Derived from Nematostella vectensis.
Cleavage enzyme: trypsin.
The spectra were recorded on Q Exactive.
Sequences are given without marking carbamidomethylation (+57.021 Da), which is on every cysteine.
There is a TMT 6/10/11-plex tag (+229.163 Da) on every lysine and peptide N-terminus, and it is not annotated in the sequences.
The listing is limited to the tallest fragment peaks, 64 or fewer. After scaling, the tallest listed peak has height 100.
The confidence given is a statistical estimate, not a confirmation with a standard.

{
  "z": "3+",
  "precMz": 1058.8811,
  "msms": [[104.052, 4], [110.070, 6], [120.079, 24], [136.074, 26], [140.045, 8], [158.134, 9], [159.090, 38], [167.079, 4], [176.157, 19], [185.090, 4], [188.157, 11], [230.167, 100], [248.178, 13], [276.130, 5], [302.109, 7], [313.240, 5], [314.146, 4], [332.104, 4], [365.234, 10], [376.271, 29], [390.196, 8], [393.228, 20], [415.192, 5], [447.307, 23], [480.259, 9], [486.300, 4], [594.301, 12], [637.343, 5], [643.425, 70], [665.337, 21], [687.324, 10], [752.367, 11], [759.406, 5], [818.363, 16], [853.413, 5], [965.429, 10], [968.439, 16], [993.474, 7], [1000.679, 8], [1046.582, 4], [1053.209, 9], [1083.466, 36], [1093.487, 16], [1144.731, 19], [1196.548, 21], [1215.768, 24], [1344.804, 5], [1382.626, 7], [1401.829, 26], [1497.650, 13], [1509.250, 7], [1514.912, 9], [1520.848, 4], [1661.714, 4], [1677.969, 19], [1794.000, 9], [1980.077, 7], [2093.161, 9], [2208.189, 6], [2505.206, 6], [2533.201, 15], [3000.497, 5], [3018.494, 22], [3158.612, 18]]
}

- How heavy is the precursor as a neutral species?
  Neutral mass: 3173.621 Da; formula: (m/z − 1.00728) × 3.

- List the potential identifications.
  * YSNASTDDLWDYLGEASGKPVAK | 99%

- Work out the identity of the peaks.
  376.271 (y1), 447.307 (y2), 643.425 (y4), 1000.679 (y5), 1144.731 (y7), 1215.768 (y8), 1344.804 (y9), 1401.829 (y10), 1514.912 (y11), 1677.969 (y12), 1046.582 (y15^2), 393.228 (b1), 480.259 (b2), 594.301 (b3), 665.337 (b4), 752.367 (b5), 853.413 (b6), 968.439 (b7), 1083.466 (b8), 1196.548 (b9), 1382.626 (b10), 1497.650 (b11), 365.234 (a1), 637.343 (a4), 1053.209 (precursor-NH3^3), 302.109 (WD internal), 332.104 (TDD internal), 415.192 (DLW internal), 136.074 (imm Y), 159.090 (imm W), 230.167 (tag ion)

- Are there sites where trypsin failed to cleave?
  No missed cleavages.